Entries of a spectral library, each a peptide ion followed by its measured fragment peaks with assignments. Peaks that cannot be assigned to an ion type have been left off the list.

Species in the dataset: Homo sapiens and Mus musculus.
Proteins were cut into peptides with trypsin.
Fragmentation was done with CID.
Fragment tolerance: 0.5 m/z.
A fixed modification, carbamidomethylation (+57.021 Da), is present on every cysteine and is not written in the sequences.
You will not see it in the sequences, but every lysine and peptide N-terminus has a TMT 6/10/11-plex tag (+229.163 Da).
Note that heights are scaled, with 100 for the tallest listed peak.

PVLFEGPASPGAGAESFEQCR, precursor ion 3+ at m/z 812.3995
-----
335.01 12% [y2]
463.02 16% [y3]
539.30 12% [b3]
592.07 20% [y4]
603.52 7% [b10-H2O^2]
655.22 100% [y12^2]
667.92 10% [b12-H2O^2]
686.22 13% [b4]
697.99 11% [y13^2]
739.32 18% [y5]
741.22 12% [b14^2]
782.47 14% [y15^2]
826.22 26% [y6]
827.33 13% [y6 13C]
849.14 10% [b16^2]
872.27 18% [b6]
955.21 9% [y7]
987.12 11% [b18^2]
1040.54 21% [b8]
1083.20 18% [y9]
1084.22 12% [y9 13C]
1127.41 48% [b9]
1308.26 31% [y12]
-----
Match confidence: secure, 99%

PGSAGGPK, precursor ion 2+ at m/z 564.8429
-----
376.24 13% [y1]
384.17 15% [b2]
443.13 6% [a3]
453.18 6% [b3-H2O]
471.06 38% [b3]
472.00 8% [b3 13C]
473.10 35% [y2]
474.22 5% [y2 13C]
513.16 8% [y3-NH3]
514.18 13% [a4]
530.39 34% [y3]
542.16 38% [b4]
543.24 12% [b4 13C]
555.79 100% [parent-H2O^2]
587.19 52% [y4]
656.16 28% [b6]
658.20 35% [y5]
659.09 10% [y5 13C]
745.28 17% [y6]
802.33 18% [y7]
803.27 7% [y7 13C]
-----
Match confidence: secure, 99%

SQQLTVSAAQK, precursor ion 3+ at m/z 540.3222
-----
252.67 4% [y2^2]
288.12 2% [y3^2]
376.13 39% [y1]
377.17 4% [y1 13C]
434.75 24% [b6-H2O^2]
443.72 11% [b6^2]
478.28 22% [b7-H2O^2]
487.21 14% [b7^2 or y2-NH3]
504.15 47% [y2]
505.22 10% [y2 13C]
513.83 100% [b8-H2O^2]
522.81 32% [b8^2]
524.21 2% [y8^2]
534.30 24% [parent-H2O^3]
558.25 91% [b9^2]
575.36 39% [y3]
622.19 8% [b10^2]
646.23 4% [y4]
647.15 2% [y4 13C]
733.36 8% [y5]
886.34 8% [b6]
973.31 3% [b7]
-----
Match confidence: secure, 99%